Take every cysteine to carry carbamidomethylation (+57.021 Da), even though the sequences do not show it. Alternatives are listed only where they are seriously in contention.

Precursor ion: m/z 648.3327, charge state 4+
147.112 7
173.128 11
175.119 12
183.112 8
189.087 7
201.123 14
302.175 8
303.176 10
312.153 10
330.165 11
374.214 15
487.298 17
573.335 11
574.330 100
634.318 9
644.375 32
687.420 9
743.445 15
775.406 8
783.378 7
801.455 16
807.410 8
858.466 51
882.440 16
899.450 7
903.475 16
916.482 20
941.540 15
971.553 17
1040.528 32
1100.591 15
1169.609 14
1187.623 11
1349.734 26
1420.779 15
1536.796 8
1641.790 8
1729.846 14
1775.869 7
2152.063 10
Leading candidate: none found
Precursor neutral mass: 2589.302 Da

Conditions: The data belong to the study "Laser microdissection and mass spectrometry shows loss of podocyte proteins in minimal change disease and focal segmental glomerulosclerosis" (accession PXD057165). The sample under study is from Homo sapiens. Conditions of this sample: material: kidney glomeruli (laser-microdissected, FFPE biopsy); clinical group: membranous nephropathy. Enzymatic digestion was performed using trypsin. Acquisition instrument: Q Exactive.